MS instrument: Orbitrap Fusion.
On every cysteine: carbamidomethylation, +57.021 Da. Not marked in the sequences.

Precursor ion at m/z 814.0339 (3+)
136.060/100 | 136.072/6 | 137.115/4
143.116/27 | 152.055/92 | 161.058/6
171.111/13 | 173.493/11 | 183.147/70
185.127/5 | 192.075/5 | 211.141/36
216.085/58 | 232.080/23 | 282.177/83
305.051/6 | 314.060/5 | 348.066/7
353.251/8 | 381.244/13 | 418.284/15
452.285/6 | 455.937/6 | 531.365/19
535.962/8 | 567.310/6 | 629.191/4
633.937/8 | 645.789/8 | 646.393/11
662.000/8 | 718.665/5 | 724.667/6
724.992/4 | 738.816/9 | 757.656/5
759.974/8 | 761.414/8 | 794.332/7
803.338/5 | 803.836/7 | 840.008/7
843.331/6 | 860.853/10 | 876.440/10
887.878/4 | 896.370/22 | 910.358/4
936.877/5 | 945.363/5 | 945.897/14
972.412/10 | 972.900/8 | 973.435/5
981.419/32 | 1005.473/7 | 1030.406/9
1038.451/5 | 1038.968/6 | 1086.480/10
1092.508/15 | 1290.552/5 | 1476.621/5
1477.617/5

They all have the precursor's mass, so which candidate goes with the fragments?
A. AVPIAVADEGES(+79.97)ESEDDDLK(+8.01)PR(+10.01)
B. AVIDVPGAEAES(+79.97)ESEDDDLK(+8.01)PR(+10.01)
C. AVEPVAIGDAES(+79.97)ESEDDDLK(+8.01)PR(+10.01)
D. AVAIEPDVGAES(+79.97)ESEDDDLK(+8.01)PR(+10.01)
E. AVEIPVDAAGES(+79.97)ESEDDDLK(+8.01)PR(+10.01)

The answer is AVPIAVADEGES(+79.97)ESEDDDLK(+8.01)PR(+10.01), option A. Number of matched b and y ions: 14 for A, 10 for B, 12 for C, 10 for D and 10 for E.

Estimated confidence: probable
Peak identities:
a2 143.12
b2 171.11
y1 185.13
y2 282.18
a4 353.25
b4 381.24
y3 418.28
b5 452.29
y4 531.37
internal PIAVAD 567.31
y11-H3PO4++ 645.79
y5 646.39
y13-H3PO4++ 738.82
y6 761.41
y14-H3PO4++ 803.34
y14-H3PO4++ M+1 803.84
y14-H2O++ 843.33
y15-H3PO4++ 860.85
y7 876.44
y16-H3PO4++ 896.37
y16++ 945.36
y17-H3PO4++ 945.90
y18-H3PO4++ 981.42
y8 1005.47
y18++ 1030.41
y20-H3PO4++ 1086.48
y9 1092.51
y11-H3PO4 1290.55
y13-H3PO4 1476.62
y13-H3PO4 M+1 1477.62